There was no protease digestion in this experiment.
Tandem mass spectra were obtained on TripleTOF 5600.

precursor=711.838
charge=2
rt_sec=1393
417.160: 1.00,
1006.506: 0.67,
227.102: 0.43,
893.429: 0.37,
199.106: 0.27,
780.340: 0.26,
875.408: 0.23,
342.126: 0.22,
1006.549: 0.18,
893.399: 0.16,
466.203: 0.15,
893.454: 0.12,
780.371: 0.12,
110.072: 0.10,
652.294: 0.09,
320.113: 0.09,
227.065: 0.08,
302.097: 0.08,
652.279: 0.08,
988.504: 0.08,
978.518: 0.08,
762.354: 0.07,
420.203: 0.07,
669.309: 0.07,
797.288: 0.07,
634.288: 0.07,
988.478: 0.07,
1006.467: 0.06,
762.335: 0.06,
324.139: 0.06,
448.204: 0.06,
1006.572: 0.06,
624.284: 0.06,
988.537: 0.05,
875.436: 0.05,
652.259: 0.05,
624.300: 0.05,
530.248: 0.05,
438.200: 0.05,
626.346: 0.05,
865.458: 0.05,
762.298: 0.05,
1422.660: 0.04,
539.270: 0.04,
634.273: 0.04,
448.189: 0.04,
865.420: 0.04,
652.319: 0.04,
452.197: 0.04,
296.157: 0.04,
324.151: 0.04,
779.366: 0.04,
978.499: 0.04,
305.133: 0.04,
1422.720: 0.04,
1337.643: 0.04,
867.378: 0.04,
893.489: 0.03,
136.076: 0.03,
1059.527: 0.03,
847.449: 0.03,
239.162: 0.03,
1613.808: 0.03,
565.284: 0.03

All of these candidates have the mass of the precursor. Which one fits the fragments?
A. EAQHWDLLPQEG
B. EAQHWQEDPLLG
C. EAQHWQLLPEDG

Result: C, EAQHWQLLPEDG. b and y ions matched: 2 for A, 3 for B and 8 for C.

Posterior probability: 99%
Matched peaks: 320.113 (y(3)+ +EDG) | 417.160 (y(4)+ +P) | 530.248 (y(5)+ +L) | 466.203 (b(4)+) | 652.279 (b(5)+ +W) | 780.340 (b(6)+ +Q) | 893.429 (b(7)+ +L) | 1006.506 (b(8)+ +L) | 302.097 (y(3)-H2O+) | 448.189 (b(4)-H2O+) | 634.273 (b(5)-H2O+) | 762.335 (b(6)-H2O+) | 875.408 (b(7)-H2O+) | 988.504 (b(8)-H2O+) | 624.284 (a(5)+) | 978.518 (a(8)+) | 1422.660 (parent+) | 199.106 (PE-CO internal) | 227.102 (PE internal) | 342.126 (PED internal) | 565.284 (HWQL internal) | 110.072 (imm. H)